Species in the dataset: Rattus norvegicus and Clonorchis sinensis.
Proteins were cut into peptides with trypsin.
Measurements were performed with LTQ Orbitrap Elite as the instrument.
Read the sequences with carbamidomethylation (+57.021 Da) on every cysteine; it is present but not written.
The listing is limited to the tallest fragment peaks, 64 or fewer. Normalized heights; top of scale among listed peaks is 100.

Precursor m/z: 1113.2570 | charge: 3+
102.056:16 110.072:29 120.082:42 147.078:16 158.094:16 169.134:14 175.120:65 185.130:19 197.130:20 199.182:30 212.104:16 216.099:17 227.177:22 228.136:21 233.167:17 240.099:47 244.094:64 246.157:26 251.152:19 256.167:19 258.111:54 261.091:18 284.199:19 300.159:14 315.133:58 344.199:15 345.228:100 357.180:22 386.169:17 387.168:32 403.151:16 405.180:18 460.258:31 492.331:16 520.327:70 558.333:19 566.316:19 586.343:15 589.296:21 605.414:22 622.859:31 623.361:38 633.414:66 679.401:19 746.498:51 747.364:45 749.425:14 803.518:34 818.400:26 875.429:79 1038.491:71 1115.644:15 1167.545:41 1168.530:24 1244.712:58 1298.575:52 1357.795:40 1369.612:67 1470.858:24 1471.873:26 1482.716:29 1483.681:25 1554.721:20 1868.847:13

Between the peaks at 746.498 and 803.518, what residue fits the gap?
The distance between the peaks is 57.020, which fits the residue mass of glycine (G), 57.021.

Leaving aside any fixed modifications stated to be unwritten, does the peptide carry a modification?
No modifications to list.

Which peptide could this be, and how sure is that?
ILGVHLLGPSAGELINEAALAMEYGASAEDVAR - 99%

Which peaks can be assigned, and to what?
immonium E (102.056), immonium H (110.072), y1-NH3 (158.094), y1 (175.120), int(AL) (185.130), a2 (199.182), int(SAG) (216.099), b2 (227.177), int(IN) (228.136), int(AGE-H2O) (240.099), int(NE) (244.094), y2 (246.157), int(HL) (251.152), int(AAL) (256.167), int(AGE) (258.111), int(ME) (261.091), b3 (284.199), int(GEL) (300.159), int(NEA) (315.133), y3 (345.228), int(INE) (357.180), int(NEAA) (386.169), int(SAED) (403.151), y4 (460.258), a5 (492.331), b5 (520.327), b12^2+ (558.333), y5 (589.296), a6 (605.414), b13^2+ (622.859), b13^2+ isotope (623.361), b6 (633.414), b14^2+ (679.401), b7 (746.498), y7 (747.364), b8 (803.518), y8 (818.400), y9 (875.429), y10 (1038.491), y11 (1167.545), b13 (1244.712), y12 (1298.575), b14 (1357.795), y13 (1369.612), b15 (1470.858), b15 isotope (1471.873), y14 (1482.716)

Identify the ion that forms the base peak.
m/z 345.228 is labelled y3, which refers to the last 3 residues (VAR), charge 1+.